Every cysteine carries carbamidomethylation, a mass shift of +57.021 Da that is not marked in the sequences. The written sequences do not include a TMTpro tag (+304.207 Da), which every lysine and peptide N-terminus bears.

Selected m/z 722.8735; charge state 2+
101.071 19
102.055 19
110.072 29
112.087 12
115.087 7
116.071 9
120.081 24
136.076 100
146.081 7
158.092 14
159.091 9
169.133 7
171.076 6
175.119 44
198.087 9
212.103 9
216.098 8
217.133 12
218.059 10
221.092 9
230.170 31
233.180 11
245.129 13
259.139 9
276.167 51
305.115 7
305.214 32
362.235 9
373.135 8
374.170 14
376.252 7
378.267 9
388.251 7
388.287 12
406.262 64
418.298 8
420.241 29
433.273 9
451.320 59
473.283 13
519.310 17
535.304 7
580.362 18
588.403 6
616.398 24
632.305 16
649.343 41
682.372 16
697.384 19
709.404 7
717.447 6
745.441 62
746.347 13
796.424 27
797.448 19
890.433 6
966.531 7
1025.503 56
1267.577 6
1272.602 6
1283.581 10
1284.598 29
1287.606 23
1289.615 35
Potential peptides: {"DVYNPFETR": "99%"}
Modifications: only the fixed ones | Molecular formula: C59[13C]7H98N14[15N]2O20 | Monoisotopic mass: 1443.7319 Da | Share of listed intensity explained: 37% | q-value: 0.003 | Protein match: Secretory carrier-associated membrane protein 3 (SCAMP3, O14828) | Location: 39-47 | Species: Homo sapiens | Neutral mass: 1443.732 Da
Fragment ions:
| m/z | ion |
|---|---|
| 102.06 | Imm-E |
| 112.09 | Imm-R-NH3 |
| 120.08 | Imm-F |
| 136.08 | Imm-Y |
| 158.09 | y(1)-NH3 |
| 175.12 | y(1) |
| 259.14 | y(2)-NH3 |
| 276.17 | y(2) |
| 305.21 | cleaved tag |
| 374.17 | internal-PFE |
| 420.24 | b(1) |
| 519.31 | b(2) |
| 632.31 | y(5)-NH3 |
| 682.37 | b(3) |
| 746.35 | y(6)-NH3 |
| 1025.50 | y(8) |

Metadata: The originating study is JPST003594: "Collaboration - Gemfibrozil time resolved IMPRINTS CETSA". The sample was prepared from Homo sapiens. Sample conditions: strain: PC3; fraction: 8. The proteins underwent trypsin digestion. Acquisition details: instrument Q Exactive, fragmentation HCD.